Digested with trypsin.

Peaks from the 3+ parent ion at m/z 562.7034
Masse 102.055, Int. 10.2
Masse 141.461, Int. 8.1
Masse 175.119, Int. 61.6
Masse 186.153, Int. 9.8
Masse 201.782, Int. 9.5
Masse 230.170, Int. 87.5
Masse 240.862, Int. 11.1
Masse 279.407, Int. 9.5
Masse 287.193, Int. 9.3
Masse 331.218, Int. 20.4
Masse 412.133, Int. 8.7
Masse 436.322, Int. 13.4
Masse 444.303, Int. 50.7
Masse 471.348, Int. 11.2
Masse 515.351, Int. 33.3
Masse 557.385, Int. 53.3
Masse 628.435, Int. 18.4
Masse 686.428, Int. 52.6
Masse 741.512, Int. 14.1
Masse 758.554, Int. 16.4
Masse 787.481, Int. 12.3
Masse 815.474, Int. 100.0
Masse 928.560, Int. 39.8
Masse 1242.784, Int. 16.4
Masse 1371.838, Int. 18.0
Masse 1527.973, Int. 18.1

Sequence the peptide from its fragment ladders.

The precursor appears at m/z 562.7034 with charge 3+; its neutral mass is 1685.088 Da.

b ions in order from the N-terminus, measured from a proton (1.007):
b1 331.218: +330.211 = T with the terminal +229.16
b2 444.303: +113.085 = L/I
b3 557.385: +113.082 = L/I
b4 686.428: +129.043 = E
b5 815.474: +129.046 = E
b6 928.560: +113.086 = L/I
Beyond the last b ion, up to the whole peptide (MH+, less water): 739.53 = residues not identified by this step

Reading, N- to C-terminus: (tmt)-TLLEEL[739.53 Da] (unresolved stretches are given as masses). L stands for leucine or isoleucine, which have the same mass.

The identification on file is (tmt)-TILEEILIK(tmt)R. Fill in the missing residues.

The gap of 739.53 is LIK(tmt)R, calculated 739.527.
Total: 1685.086 Da calculated, 1685.088 Da from the precursor.

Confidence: 99%
Fragment assignments: imm(E) = 102.055; y1+ = 175.119; whole tag = 230.170; b1+ = 331.218; y5++ = 436.322; b2+ = 444.303; internal-IK(tmt) = 471.348; y2-NH3+ = 515.351; b3+ = 557.385; y3-NH3+ = 628.435; b4+ = 686.428; y4-NH3+ = 741.512; y4+ = 758.554; a5+ = 787.481; b5+ = 815.474; b6+ = 928.560; y8+ = 1242.784